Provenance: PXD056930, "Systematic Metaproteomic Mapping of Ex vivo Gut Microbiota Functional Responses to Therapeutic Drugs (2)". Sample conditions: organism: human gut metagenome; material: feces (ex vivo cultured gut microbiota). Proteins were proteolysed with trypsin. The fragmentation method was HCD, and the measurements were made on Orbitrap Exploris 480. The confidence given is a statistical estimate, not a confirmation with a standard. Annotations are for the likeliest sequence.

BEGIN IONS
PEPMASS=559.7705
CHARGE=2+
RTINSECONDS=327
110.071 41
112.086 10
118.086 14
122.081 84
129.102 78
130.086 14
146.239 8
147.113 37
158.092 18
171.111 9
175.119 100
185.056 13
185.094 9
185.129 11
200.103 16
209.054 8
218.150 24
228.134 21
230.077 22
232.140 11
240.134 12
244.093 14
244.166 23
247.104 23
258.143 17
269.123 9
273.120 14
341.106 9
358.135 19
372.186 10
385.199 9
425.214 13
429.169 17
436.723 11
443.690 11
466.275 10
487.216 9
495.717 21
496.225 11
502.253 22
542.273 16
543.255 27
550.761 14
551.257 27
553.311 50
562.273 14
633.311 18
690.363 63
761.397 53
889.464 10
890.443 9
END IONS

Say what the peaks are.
{"110.071": "imm(H)", "112.086": "imm(R-NH3)", "129.102": "y1-H2O+", "130.086": "y1-NH3+", "147.113": "y1+", "230.077": "b2+", "341.106": "b3-NH3+", "358.135": "b3+", "429.169": "b4+", "436.723": "y7-NH3++", "466.275": "y3+", "502.253": "y8++", "550.761": "precursor-H2O++", "551.257": "precursor-NH3++", "553.311": "y4+", "690.363": "y5+", "761.397": "y6+", "889.464": "y7+"}

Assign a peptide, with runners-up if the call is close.
* DNQAHSYRK | 0.99

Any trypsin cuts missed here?
Cleavage was missed after R8, for a total of 1.

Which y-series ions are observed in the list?
y1, y3, y4, y5, y6, y7 and y8.

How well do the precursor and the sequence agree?
The calculated m/z equals 559.7705; accordingly, the error equals 0.0 ppm.